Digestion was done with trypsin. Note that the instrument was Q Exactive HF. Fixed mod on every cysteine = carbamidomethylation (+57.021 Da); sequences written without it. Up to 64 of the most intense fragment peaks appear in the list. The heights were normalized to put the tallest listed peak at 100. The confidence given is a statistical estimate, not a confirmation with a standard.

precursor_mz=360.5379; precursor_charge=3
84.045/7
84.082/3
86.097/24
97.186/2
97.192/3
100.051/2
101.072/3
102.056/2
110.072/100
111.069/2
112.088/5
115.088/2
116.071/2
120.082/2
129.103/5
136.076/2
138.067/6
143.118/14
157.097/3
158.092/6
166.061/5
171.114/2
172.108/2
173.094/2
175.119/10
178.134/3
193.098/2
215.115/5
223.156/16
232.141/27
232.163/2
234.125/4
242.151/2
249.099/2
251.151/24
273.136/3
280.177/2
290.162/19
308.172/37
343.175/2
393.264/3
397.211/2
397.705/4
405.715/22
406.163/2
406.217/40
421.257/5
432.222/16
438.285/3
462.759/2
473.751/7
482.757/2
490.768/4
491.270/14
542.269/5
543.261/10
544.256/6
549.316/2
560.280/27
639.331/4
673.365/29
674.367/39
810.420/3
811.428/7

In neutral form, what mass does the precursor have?
1078.592 Da. Working: subtract the proton mass 1.00728 from the m/z, then multiply by 3.

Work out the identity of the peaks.
immonium E-H2O 84.045
immonium L/I 86.097
immonium Q 101.072
immonium E 102.056
immonium H 110.072
immonium R-NH3 112.088
a2 129.103
internal-GL-CO 143.118
b2 157.097
y1-NH3 158.092
internal-GL 171.114
y1 175.119
y2-NH3 215.115
internal-LH-CO 223.156
y2 232.141
internal-LQ 242.151
internal-LH 251.151
internal-GLH 308.172
y3-H2O 343.175
y7²⁺ 405.715
internal-GLHL 421.257
y4 432.222
y9²⁺ 490.768
y5-H2O 542.269
y5 560.280
y6 673.365
y7 810.420

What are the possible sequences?
VGLHLQAEGR, 0.99

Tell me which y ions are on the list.
y1, y2, y4, y5, y6, y7 and y9.

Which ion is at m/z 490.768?
Peak m/z 490.768 -> y9²⁺: the last 9 residues (GLHLQAEGR), charge 2+.